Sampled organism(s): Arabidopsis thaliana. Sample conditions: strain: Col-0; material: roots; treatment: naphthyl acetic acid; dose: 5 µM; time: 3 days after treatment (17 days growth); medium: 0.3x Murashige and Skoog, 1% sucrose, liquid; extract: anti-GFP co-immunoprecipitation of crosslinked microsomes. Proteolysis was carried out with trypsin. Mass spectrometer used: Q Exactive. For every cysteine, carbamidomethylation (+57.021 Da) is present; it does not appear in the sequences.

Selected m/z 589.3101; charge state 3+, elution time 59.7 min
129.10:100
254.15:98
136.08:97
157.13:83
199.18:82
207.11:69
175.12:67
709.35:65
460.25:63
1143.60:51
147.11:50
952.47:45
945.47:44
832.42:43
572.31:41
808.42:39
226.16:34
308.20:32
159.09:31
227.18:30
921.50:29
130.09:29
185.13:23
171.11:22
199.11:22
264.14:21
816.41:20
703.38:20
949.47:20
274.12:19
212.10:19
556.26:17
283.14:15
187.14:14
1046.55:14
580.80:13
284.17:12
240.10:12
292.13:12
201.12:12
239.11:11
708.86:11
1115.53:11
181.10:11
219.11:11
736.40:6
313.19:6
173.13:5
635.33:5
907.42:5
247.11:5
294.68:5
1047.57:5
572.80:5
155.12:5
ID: ALQYFPTIEDPSTRK
How sure: 0.99
Formula: C80H124N20O25 | Theoretical neutral mass: 1764.9046 Da | Precursor mass error: +2.2 ppm | Share of listed intensity explained: 35% | Bonds covered: 8 of 14 | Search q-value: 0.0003 | Order not shown by the fragments: A1-L2, Y4-F5, T7-I8, P11-R14
Ion assignments: {"y1": 147.11, "y5++": 294.68, "y6": 703.38, "y7": 832.42, "y9": 1046.55, "y10": 1143.60, "y10++": 572.31, "b2": 185.13, "b3": 313.19, "y1-H2O": 129.10, "y1-NH3": 130.09, "a2": 157.13, "int. PTIED": 556.26, "immonium Y": 136.08}